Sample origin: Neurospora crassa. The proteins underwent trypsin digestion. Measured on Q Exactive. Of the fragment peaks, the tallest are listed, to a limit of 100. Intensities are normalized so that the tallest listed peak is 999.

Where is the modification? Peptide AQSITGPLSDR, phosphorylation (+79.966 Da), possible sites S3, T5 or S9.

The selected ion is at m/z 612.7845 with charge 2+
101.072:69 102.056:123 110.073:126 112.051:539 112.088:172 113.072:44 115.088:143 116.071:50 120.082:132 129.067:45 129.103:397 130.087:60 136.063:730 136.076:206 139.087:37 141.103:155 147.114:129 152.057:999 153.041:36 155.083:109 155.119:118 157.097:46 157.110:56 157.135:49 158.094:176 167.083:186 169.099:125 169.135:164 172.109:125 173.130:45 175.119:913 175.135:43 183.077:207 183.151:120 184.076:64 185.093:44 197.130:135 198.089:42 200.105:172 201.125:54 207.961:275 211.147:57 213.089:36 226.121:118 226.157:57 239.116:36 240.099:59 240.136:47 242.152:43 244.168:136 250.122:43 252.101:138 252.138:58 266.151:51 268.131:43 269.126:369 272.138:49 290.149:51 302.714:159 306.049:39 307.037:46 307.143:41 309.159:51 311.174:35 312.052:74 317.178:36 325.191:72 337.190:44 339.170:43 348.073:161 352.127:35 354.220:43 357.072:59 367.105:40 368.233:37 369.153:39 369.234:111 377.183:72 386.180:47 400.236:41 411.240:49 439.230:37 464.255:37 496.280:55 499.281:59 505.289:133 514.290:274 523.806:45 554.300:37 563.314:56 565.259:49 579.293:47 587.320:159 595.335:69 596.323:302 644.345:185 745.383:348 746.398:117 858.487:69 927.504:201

Putting the modification on S3 matches b3 at 367.105, y7 at 745.383 and y8 at 858.487; putting it on T5 does not. What is seen for y5 at 587.320, y6 at 644.345 and y7 at 745.383 fits S3 and does not fit S9. Result: site S3, AQS[Phospho]ITGPLSDR.

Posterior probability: 0.99
Peak assignments:
101.072,Imm-Q
112.088,Imm-R-NH3
157.110,y1-H2O
158.094,y1-NH3
172.109,a2
175.119,y1
183.077,b2-NH3
200.105,b2
269.126,b3-H3PO4
272.138,y2-H2O
290.149,y2
367.105,b3
377.183,y3
464.255,y9-H3PO4++
587.320,y5
644.345,y6
745.383,y7
858.487,y8
927.504,y9-H3PO4